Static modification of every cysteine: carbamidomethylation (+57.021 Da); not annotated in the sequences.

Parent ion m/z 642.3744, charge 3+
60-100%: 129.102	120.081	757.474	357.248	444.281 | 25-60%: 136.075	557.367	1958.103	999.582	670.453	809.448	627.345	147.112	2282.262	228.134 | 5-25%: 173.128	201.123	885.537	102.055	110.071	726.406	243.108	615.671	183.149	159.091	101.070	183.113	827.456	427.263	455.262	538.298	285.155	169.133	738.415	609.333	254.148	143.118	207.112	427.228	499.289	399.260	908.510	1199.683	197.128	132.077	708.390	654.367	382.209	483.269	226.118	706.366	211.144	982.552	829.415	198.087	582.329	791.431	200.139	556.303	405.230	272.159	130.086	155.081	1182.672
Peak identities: [(147.112, "y1 +K"), (357.248, "y3 +PL"), (444.281, "y4 +S"), (557.367, "y5 +L"), (670.453, "y6 +L"), (757.474, "y7 +S"), (885.537, "y8 +Q"), (999.582, "y9 +N"), (1199.683, "y11 +TV"), (228.134, "b3 +AGV"), (285.155, "b4 +G"), (455.262, "b6 +GI"), (556.303, "b7 +T"), (627.345, "b8 +A"), (726.406, "b9 +V"), (827.456, "b10 +T"), (129.102, "y1-H2O"), (130.086, "y1-NH3"), (427.263, "y4-NH3"), (982.552, "y9-NH3"), (1182.672, "y11-NH3"), (538.298, "b7-H2O"), (609.333, "b8-H2O"), (708.390, "b9-H2O"), (809.448, "b10-H2O"), (908.510, "b11-H2O"), (101.070, "a2"), (200.139, "a3"), (173.128, "internal VT-CO"), (183.113, "internal VT-H2O"), (183.149, "internal PL-CO"), (201.123, "internal VT"), (211.144, "internal PL"), (243.108, "internal NQ"), (254.148, "internal GIT-H2O"), (272.159, "internal GIT")]
Peptide candidates:
#1 AGVGGITAVTVNQSLLSPLK (confidence 99%)
Elemental formula: C85H149N23O27
Precursor mass error: +1.1 ppm
Share of listed intensity explained: 66%
Protein: Keratin, type II cytoskeletal 8 (Krt8, P11679)
Protein positions: 64-83
Taxon: Mus musculus
Precursor neutral mass: 1924.101 Da

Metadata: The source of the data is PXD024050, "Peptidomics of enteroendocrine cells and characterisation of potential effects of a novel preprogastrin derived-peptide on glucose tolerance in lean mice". The sample comes from Mus musculus. No protease step here; the peptides were measured undigested. Source instrument: Q Exactive.